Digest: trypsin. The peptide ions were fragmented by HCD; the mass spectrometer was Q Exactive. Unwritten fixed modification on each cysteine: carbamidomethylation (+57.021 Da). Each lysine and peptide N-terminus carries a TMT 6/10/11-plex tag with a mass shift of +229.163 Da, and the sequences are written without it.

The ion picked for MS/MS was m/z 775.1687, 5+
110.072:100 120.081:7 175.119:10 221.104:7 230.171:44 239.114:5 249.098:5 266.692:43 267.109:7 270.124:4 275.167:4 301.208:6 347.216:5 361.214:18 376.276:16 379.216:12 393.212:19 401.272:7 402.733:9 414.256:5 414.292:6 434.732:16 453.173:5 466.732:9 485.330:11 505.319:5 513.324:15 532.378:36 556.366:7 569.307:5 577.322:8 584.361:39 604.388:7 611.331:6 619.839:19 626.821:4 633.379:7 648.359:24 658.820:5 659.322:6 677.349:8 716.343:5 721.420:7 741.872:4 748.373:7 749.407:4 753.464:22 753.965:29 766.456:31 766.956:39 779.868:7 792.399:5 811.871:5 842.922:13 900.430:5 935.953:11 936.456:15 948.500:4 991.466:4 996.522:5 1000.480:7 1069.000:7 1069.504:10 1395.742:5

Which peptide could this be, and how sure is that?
{"M[+15.9949]TVAHM[+15.9949]WFDNQIHEADTTEDQSGATFDKR": "secure"}

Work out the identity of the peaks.
110.07 = imm. H | 230.17 = whole tag | 266.69 = y2^2+ | 584.36 = b4-CH4SO | 532.38 = y2 | 648.36 = b4 | 393.21 = b5^2+ | 619.84 = y9^2+ | 936.46 = y15^2+ 13C | 513.32 = b3-CH4SO | 842.92 = y13^2+ | 935.95 = y15^2+ | 175.12 = y1 | 1069.50 = y17^2+ 13C | 466.73 = b6^2+ | 577.32 = b3 | 677.35 = y10^2+ | 1000.48 = y16^2+ | 721.42 = b5-CH4SO | 1069.00 = y17^2+ | 267.11 = int HE | 120.08 = imm. F | 611.33 = y9-NH3^2+ | 900.43 = y14^2+ | 249.10 = int HE-H2O | 453.17 = int HEAD | 792.40 = y12^2+ | 239.11 = int HE-CO | 811.87 = b11^2+ | 414.26 = b2-CH4SO | 991.47 = y16-H2O^2+ | 741.87 = y11^2+

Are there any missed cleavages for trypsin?
1, on the C-terminal side of K28.

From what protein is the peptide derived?
Sodium/potassium-transporting ATPase subunit alpha-2 (Atp1a2, Q6PIE5), residues 384 to 412.

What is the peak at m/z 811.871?
The identity of the m/z 811.871 peak is b11^2+: the first 11 residues (MTVAHMWFDNQ), charge 2+.